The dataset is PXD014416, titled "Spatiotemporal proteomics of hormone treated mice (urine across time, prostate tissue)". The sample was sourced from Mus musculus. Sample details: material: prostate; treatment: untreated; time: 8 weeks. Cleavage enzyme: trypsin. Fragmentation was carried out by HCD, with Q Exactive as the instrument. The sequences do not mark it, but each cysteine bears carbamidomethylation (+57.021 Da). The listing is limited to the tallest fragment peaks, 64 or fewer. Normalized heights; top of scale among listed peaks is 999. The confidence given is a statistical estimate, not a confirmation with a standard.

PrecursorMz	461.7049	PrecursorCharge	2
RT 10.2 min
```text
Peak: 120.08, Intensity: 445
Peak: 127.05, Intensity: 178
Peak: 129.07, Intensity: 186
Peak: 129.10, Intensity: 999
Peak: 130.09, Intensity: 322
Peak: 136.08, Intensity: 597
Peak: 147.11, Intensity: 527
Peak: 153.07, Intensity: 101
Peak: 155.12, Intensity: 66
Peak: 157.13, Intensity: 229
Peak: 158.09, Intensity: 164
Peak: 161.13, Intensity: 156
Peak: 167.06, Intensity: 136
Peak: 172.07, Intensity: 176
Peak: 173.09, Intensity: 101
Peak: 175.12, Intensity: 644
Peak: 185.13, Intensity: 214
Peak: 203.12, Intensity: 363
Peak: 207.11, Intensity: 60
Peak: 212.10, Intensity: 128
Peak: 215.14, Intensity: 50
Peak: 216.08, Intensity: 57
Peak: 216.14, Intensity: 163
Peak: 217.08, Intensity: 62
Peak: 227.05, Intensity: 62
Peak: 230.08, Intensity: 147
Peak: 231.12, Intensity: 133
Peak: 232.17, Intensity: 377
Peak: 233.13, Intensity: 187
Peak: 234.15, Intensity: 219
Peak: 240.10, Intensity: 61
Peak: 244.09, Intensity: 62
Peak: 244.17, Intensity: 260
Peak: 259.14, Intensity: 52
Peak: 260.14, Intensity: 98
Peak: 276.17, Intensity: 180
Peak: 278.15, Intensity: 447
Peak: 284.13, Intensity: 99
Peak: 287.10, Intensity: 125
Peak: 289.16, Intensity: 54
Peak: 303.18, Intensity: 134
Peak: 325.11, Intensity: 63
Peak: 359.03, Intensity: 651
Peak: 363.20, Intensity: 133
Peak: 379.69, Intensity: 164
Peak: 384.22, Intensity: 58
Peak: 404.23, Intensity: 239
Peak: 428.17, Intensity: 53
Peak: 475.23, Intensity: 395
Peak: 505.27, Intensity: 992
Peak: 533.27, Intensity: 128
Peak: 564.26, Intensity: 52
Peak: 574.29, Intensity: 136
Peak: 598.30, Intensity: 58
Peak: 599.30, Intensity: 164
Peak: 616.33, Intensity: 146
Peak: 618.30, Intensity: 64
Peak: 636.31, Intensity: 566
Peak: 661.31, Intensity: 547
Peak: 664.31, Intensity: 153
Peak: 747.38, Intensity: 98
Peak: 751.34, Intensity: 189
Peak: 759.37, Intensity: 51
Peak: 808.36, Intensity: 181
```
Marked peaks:
m/z 175.12: y1 +R
m/z 276.17: y2 +T
m/z 404.23: y3 +Q
m/z 505.27: y4 +T
m/z 636.31: y5 +M
m/z 751.34: y6 +D
m/z 808.36: y7 +G
m/z 172.07: b3 +GGG
m/z 287.10: b4 +D
m/z 158.09: y1-NH3
m/z 259.14: y2-NH3
m/z 618.30: y5-H2O
m/z 230.08: int GGD
Peptide: GGGDMTQTR, confident, 99%
Share of listed intensity explained: 26%
Backbone bonds with an ion: 7 of 8
Observed mass: 921.395 Da
Termini: one end was not made by the enzyme
Order not shown by the fragments: none